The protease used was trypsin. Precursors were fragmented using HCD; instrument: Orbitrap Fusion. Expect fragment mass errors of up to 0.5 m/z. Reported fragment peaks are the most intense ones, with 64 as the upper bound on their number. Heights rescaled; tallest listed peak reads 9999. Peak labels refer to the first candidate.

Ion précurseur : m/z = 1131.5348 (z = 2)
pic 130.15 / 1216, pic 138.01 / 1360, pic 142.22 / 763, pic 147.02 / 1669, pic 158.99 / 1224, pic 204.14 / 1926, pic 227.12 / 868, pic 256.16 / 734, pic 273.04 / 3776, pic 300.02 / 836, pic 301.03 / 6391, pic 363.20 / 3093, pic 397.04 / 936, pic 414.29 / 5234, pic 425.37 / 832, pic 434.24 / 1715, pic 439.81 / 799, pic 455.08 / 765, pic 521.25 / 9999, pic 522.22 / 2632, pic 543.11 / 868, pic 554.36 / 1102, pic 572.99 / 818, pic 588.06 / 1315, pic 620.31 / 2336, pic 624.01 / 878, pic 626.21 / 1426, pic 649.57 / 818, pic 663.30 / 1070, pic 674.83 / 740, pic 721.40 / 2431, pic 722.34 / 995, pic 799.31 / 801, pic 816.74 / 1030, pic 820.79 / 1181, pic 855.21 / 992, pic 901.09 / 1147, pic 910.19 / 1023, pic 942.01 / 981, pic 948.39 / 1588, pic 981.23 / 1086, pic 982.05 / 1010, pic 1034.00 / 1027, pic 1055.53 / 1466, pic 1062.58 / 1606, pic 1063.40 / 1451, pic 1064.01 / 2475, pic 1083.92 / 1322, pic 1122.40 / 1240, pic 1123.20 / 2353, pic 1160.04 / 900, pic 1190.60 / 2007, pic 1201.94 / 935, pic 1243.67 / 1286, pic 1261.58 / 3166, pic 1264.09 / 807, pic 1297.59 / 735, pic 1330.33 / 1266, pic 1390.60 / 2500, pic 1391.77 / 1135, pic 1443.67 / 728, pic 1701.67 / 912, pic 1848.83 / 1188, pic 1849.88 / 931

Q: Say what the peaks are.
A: 147.02 y1 +K, 363.20 y3 +SE, 434.24 y4 +A, 521.25 y5 +S, 620.31 y6 +V, 721.40 y7 +T, 948.39 y9 +QV, 1062.58 y10 +N, 1190.60 y11 +Q, 1261.58 y12 +A, 1390.60 y13 +E, 1848.83 y17, 301.03 b2 +NW, 414.29 b3 +I, 130.15 y1-17, 1243.67 y12-18, 397.04 b3-17, 855.21 b7-17, 1055.53 b9-17, 1297.59 b11-17, 273.04 a2, 1122.40 precursor-18^2+, 158.99 W immonium, 522.22 y5 isotope, 722.34 y7 isotope, 1391.77 y13 isotope, 1849.88 y17 isotope

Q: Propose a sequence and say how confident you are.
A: NWISENQEAQNQVTVSASEK
Reliability: near certain
Not ruled out: none close

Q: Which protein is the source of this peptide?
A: PEX5-related protein (Pex5l, Q8C437), residues 235 to 254.